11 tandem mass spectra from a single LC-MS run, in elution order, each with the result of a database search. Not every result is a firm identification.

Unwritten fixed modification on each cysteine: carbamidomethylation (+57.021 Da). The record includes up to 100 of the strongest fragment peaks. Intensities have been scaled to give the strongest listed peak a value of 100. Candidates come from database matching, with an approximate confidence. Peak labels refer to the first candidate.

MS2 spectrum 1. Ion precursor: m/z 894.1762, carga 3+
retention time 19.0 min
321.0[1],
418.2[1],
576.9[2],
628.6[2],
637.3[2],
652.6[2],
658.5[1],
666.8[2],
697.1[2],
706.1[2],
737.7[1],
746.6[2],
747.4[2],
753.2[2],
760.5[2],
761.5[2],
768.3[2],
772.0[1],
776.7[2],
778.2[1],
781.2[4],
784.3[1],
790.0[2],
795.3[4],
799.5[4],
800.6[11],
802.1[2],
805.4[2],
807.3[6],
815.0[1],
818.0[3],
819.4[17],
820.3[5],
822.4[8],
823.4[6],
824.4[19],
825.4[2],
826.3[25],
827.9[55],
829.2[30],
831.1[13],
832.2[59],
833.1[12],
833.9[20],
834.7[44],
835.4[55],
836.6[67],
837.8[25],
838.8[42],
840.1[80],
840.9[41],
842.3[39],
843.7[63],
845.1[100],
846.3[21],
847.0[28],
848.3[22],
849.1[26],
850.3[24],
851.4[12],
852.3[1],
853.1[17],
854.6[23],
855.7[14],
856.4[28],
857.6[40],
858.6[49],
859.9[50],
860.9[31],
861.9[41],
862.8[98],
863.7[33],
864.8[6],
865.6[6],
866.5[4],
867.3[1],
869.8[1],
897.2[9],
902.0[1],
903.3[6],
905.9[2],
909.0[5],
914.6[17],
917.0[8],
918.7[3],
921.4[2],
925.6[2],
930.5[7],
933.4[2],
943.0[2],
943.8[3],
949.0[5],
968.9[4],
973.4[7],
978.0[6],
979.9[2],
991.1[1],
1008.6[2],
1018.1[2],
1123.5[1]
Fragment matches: none
Putative peptide: no reliable match

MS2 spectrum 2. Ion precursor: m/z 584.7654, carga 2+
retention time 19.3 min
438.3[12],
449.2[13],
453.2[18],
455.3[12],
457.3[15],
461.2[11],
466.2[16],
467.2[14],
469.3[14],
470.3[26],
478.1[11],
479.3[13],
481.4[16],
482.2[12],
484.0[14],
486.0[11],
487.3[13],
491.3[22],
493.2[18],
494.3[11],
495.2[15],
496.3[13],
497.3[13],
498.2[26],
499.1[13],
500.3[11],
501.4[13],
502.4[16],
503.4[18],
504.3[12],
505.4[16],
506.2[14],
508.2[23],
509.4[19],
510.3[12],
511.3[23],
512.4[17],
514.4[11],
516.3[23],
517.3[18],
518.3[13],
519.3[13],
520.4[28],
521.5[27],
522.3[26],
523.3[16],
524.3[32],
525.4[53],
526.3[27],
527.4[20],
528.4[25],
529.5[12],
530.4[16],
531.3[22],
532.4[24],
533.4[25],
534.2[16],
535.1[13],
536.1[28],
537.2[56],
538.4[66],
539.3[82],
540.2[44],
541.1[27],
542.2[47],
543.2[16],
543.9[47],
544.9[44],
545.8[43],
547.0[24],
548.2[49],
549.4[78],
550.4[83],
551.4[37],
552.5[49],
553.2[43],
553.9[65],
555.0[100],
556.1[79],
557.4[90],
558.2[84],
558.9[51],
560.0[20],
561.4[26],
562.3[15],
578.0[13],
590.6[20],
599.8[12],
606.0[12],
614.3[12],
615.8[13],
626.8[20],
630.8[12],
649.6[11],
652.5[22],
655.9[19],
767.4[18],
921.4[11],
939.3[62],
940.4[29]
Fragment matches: y3 +YRK (466.2); y4 +A (537.2); y5 +D (652.5); y6 +D (767.4); y8 +GD (939.3); y8+i (940.4)
Putative peptide: TQGDDDAYRK (prob. 90%)

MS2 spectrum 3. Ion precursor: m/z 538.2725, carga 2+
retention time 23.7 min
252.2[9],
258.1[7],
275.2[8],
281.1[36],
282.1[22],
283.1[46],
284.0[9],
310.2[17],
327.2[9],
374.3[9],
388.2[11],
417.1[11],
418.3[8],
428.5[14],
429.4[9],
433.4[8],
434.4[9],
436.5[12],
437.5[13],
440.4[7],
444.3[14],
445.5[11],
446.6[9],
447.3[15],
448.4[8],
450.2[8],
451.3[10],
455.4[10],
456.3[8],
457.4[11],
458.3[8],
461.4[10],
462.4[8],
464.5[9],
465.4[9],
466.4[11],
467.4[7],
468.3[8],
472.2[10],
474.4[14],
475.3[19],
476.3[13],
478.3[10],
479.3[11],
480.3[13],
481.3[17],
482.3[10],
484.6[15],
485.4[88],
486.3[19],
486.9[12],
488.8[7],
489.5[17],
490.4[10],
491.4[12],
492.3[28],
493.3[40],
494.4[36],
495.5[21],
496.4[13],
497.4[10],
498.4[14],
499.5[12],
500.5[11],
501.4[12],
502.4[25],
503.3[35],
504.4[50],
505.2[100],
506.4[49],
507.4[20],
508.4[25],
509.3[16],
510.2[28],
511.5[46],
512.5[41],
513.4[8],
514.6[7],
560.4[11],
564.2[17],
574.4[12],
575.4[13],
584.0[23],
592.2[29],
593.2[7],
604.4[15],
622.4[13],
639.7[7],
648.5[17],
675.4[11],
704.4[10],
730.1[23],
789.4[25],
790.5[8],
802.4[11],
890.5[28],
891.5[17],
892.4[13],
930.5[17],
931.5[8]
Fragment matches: y3 +QIK (388.2); y4 +T (489.5); y5 +A (560.4); y5²⁺ (281.1); y6 +D (675.4); y7 +N (789.4); y8 +T (890.5); y7+i (790.5); y8+i (891.5)
Putative peptide: GQTNDATQIK (prob. 70%) / another sequence or form (prob. 30%)

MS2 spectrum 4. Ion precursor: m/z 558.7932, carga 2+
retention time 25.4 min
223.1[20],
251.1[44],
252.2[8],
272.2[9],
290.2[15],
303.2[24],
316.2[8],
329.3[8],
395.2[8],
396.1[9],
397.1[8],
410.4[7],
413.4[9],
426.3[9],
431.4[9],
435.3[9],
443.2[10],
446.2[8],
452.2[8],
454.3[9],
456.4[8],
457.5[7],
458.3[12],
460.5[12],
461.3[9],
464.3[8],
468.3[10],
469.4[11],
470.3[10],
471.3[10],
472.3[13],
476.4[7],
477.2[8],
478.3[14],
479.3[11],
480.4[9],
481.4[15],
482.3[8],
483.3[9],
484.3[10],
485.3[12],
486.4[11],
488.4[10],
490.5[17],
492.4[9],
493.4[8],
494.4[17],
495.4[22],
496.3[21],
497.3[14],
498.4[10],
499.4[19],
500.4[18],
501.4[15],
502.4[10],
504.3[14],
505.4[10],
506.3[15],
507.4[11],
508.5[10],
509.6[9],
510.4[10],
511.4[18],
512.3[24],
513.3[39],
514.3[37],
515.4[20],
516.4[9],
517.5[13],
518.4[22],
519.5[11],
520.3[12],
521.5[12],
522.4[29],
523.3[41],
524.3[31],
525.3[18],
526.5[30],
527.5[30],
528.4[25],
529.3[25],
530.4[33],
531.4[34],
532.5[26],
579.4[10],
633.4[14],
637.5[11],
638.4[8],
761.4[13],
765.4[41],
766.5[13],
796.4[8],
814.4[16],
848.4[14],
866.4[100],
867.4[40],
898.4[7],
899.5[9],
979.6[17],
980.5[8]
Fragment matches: y2 +KR (303.2); y4 +FE (579.4); y6 +GE (765.4); y7 +T (866.4); y8 +L (979.6); b2 +HL (251.1); b7 (814.4); b5-H2O (520.3); b7-H2O (796.4); a2 (223.1); y6+i (766.5); y7+i (867.4); y8+i (980.5)
Putative peptide: HLTGEFEKR (prob. 75%) / another sequence or form (prob. 25%)

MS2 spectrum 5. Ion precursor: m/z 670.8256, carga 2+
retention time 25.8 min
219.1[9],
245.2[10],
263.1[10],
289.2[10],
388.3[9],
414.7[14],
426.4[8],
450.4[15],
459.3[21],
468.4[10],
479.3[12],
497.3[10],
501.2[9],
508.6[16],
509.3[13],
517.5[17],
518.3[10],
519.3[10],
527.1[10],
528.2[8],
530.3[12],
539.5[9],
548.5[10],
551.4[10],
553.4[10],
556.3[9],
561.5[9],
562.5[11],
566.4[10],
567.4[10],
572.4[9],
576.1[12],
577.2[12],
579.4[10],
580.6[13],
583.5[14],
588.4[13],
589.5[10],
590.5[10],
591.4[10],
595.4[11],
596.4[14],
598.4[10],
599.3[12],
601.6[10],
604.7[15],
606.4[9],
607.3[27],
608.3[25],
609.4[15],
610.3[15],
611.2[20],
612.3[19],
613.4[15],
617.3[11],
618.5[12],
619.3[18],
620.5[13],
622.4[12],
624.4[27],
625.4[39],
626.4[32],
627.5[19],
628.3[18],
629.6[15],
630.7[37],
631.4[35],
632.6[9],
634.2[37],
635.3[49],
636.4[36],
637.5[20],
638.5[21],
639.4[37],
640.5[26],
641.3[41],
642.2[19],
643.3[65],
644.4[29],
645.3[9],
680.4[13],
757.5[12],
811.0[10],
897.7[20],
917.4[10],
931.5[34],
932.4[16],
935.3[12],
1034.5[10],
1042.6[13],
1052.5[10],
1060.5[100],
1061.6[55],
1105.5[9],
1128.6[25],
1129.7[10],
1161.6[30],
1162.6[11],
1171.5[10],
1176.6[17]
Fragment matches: none
Putative peptide: unidentified

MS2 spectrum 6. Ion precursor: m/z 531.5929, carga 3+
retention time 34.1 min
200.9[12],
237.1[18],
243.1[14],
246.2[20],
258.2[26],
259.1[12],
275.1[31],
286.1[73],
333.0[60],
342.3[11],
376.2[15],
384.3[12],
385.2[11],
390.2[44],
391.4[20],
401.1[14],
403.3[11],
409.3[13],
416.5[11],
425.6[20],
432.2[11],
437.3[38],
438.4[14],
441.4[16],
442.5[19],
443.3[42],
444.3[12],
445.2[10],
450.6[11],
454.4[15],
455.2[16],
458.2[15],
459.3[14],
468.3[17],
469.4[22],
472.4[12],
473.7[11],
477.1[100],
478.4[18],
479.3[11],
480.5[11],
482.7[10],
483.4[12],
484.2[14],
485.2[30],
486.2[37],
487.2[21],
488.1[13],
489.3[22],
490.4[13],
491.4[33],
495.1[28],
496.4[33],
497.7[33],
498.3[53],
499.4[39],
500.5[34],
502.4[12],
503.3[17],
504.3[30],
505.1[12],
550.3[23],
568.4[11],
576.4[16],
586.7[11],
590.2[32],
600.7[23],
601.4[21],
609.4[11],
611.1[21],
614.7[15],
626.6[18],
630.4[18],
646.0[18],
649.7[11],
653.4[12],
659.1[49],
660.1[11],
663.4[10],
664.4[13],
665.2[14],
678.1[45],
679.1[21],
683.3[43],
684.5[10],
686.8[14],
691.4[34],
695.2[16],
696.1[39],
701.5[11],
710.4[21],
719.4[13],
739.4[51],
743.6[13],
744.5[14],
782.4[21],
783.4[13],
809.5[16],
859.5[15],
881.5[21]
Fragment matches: none
Putative peptide: no peptide assigned

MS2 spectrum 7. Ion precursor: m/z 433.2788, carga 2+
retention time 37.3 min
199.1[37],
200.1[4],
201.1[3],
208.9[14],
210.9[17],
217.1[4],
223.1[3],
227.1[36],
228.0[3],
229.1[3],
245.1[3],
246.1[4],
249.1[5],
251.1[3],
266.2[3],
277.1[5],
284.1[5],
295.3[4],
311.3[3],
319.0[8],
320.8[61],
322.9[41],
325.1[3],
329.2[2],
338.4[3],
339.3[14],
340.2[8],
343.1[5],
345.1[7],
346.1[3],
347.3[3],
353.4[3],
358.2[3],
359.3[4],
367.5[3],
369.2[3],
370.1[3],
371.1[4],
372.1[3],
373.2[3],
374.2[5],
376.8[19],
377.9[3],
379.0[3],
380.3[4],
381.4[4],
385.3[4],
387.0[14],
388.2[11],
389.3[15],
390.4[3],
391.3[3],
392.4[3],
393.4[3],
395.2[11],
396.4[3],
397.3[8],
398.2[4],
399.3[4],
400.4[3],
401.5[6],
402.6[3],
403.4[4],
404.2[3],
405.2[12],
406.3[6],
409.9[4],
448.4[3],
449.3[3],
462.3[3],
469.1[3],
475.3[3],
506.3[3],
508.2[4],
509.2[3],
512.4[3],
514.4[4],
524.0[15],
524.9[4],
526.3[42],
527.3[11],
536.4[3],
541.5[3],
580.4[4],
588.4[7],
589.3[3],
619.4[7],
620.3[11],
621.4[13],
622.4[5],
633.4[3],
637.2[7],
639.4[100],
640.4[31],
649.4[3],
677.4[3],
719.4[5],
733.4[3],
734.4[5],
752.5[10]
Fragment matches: y2 +HK (284.1); y4 +LE (526.3); y5 +I (639.4); y6 +L (752.5); y6²⁺ (376.8); b2 +LL (227.1); b3 +I (340.2); b6 +LEH (719.4); y2-H2O (266.2); y3-H2O (395.2); y5-H2O (621.4); a2 (199.1); y3-H2O+i (396.4); y4+i (527.3); y5+i (640.4)
Putative peptide: LLILEHK (prob. 70%) / another sequence or form (prob. 30%)

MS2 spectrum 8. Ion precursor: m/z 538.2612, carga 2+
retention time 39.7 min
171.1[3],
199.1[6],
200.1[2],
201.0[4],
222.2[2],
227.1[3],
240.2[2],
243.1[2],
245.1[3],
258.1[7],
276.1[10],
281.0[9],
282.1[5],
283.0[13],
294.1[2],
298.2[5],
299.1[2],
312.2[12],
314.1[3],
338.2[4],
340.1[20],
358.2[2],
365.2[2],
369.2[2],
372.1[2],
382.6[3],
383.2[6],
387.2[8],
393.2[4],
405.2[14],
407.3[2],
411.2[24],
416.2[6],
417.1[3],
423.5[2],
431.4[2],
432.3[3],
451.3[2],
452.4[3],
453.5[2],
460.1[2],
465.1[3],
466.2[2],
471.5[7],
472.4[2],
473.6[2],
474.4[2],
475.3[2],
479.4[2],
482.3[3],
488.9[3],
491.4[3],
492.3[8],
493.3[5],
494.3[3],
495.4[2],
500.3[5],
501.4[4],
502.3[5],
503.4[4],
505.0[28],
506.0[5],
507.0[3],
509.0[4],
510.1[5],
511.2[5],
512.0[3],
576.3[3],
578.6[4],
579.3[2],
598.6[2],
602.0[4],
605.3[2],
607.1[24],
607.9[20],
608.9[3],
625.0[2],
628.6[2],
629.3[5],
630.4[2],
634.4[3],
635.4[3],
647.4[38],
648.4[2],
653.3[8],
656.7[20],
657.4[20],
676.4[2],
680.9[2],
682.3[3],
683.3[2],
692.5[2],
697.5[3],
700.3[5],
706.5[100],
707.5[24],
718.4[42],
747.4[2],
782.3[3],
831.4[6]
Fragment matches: y2 +EK (276.1); y3 +E (405.2); y5 +EL (647.4); y6 +A (718.4); y7 +I (831.4); b2 +ED (245.1); b3 +I (358.2); y2-H2O (258.1); y3-H2O (387.2); y4-H2O (500.3); y5-H2O (629.3); b2-H2O (227.1); b3-H2O (340.1); b4-H2O (411.2); b6-H2O (653.3); b7-H2O (782.3); y5-H2O+i (630.4); y5+i (648.4)
Putative peptide: EDIAELEEK (prob. 95%)

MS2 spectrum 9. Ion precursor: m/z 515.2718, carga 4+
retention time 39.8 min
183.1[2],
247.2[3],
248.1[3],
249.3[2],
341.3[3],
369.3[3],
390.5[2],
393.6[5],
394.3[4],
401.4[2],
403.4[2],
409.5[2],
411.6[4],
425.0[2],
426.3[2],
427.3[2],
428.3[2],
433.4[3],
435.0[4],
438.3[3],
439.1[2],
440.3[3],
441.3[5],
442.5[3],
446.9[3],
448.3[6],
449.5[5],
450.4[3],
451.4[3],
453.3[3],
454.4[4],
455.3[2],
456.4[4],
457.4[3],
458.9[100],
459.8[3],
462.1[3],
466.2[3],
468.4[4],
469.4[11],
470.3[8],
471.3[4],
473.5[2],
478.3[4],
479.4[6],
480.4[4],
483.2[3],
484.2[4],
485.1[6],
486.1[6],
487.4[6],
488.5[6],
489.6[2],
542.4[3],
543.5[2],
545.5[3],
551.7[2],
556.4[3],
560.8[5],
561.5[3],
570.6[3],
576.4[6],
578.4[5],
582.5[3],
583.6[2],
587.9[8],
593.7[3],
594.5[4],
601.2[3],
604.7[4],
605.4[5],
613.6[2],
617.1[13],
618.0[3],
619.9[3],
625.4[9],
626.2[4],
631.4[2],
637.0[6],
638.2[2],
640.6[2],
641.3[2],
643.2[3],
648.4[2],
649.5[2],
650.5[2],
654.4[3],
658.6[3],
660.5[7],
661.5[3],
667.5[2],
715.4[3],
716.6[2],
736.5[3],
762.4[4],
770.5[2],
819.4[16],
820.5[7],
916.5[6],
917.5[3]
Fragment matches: none
Putative peptide: no reliable match

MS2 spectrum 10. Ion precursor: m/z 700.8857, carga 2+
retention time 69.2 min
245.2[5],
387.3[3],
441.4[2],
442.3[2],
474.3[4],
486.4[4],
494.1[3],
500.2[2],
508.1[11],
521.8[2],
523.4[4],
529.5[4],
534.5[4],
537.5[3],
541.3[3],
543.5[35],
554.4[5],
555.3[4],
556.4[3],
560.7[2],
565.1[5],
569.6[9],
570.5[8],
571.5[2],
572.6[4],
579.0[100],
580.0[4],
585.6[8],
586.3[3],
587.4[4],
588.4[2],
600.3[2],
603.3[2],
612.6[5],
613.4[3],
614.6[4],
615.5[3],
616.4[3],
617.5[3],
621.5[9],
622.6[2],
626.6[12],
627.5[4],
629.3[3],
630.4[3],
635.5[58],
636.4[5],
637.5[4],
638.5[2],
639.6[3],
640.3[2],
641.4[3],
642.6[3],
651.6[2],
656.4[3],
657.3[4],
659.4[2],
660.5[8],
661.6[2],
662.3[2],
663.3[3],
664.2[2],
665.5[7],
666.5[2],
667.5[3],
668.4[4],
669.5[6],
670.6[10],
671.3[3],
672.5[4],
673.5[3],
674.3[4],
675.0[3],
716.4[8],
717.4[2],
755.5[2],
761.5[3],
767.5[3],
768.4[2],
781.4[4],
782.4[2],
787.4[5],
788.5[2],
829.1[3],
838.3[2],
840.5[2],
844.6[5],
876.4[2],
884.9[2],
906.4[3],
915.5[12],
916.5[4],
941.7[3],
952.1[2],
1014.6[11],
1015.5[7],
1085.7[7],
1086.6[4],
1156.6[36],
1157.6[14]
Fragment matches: y2 +LL (245.2); y4 +AA (387.3); y5 +V (486.4); b4 (474.3); b5 +L (587.4); b6 +E (716.4); b7 +A (787.4); b8 +Q (915.5); b9 +V (1014.6); b9²⁺ (508.1); b10 +A (1085.7); b10²⁺ (543.5); b11 +A (1156.6); b11²⁺ (579.0); b12²⁺ +L (635.5); y7-NH3 (668.4); b12-H2O²⁺ (626.6); b6+i (717.4); b7+i (788.5); b8+i (916.5); b9+i (1015.5); b10+i (1086.6); b11+i (1157.6)
Putative peptide: DTEKLEAQVAALL (prob. 98%)

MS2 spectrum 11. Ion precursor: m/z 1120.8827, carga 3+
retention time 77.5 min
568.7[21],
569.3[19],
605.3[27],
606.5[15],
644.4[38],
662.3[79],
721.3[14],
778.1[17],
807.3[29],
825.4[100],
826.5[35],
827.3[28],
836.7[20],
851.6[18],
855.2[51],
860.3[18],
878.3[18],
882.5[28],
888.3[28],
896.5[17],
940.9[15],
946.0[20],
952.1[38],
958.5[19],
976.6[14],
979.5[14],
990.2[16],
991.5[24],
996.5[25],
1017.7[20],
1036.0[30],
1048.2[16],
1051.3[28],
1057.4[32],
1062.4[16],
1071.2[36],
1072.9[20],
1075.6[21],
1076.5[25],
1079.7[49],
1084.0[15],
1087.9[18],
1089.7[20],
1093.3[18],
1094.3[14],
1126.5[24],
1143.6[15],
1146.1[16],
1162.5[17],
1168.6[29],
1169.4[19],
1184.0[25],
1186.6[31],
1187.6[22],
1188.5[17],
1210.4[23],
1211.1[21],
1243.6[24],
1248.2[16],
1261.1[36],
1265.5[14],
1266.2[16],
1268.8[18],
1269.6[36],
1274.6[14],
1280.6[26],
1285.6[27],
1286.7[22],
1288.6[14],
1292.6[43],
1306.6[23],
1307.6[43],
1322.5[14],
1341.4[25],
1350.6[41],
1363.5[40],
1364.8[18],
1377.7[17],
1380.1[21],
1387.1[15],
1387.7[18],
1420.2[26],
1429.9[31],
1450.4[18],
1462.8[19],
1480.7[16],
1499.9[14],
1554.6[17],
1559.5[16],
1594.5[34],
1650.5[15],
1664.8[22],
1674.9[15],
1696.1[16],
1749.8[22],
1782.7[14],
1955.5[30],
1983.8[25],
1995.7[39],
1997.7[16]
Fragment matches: y5 (605.3); y6 +G (662.3); y7 +Y (825.4); y9 +FV (1071.2); y10 +D (1186.6); y11 +V (1285.6); y13 +TI (1499.9); b10 (996.5); b11 +M[Oxidation] (1143.6); b12 +Y (1306.6); b13 +G (1363.5); b21²⁺ (1087.9); b24²⁺ +DFV (1268.8); b25²⁺ +Y (1350.6); y10-H2O (1168.6); b10-NH3 (979.5); b11-NH3 (1126.5); b12-H2O (1288.6); y7+i (826.5); y10-H2O+i (1169.4); y10+i (1187.6); y11+i (1286.7)
Putative peptide: LASNPAELAEM[Oxidation]YGPNSSLTIVDFVYGTTEVR (prob. 90%)

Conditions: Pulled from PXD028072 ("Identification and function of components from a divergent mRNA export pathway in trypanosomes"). Taxon: Trypanosoma cruzi Dm28c. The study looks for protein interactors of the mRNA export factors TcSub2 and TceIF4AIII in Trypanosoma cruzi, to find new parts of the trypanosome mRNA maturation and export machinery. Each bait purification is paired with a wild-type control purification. Affinity-purified proteins were run into 4–12% NuPAGE gel, silver-stained, excised and digested in-gel with trypsin; peptides were analysed by nano LC-MS/MS on C18 with an Orbitrap (data-dependent CID). Sample conditions: strain: Dm28c; genotype: wild type. Protease: trypsin. MS used: LTQ Orbitrap XL ETD. Fragment m/z values are accurate only to about 0.5.